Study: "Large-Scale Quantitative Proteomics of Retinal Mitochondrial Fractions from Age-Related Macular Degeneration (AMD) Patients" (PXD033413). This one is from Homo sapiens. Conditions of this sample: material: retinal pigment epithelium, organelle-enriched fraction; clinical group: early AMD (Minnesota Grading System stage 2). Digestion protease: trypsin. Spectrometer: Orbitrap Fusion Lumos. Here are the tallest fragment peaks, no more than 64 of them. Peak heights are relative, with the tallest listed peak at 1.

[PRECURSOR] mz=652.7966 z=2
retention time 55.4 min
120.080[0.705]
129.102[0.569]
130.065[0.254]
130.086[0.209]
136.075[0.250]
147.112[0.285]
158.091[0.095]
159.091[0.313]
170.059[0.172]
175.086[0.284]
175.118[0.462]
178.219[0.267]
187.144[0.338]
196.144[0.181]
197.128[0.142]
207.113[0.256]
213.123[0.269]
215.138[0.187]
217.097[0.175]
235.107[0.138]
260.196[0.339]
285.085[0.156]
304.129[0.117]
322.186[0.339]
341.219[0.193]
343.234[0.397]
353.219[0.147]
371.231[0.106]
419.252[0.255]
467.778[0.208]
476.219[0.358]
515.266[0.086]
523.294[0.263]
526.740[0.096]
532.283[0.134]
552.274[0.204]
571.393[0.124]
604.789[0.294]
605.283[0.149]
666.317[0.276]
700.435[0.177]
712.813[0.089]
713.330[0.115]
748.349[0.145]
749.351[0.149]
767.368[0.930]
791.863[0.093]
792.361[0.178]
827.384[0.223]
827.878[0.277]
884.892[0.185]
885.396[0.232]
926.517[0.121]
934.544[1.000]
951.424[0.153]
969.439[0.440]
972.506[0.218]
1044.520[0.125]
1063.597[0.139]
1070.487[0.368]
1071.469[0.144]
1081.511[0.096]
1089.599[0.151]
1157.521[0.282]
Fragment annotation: 175.118 -> y1+ | 322.186 -> y2+ | 552.274 -> y4+ | 666.317 -> y5+ | 767.368 -> y6+ | 969.439 -> y7+ | 1070.487 -> y8+ | 1157.521 -> y9+ | 235.107 -> b2+ | 158.091 -> y1-NH3+ | 749.351 -> y6-H2O+ | 951.424 -> y7-H2O+ | 476.219 -> y7-H2O++ | 526.740 -> y8-H2O++ | 217.097 -> b2-H2O+ | 207.113 -> a2+ | 120.080 -> F immonium | 159.091 -> W immonium
Top hit: FSTW[Oxidation]TNTEFR
ID confidence: probable
Other contenders: none in contention
Modified residues: oxidation on W4 | Formula: C59H81N15O19 | Calculated mass: 1303.5833 Da | Error: -3.6 ppm | Bonds covered: 8 of 9 | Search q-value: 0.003 | Organism: Homo sapiens | Residues whose order the peaks leave open: T7-E8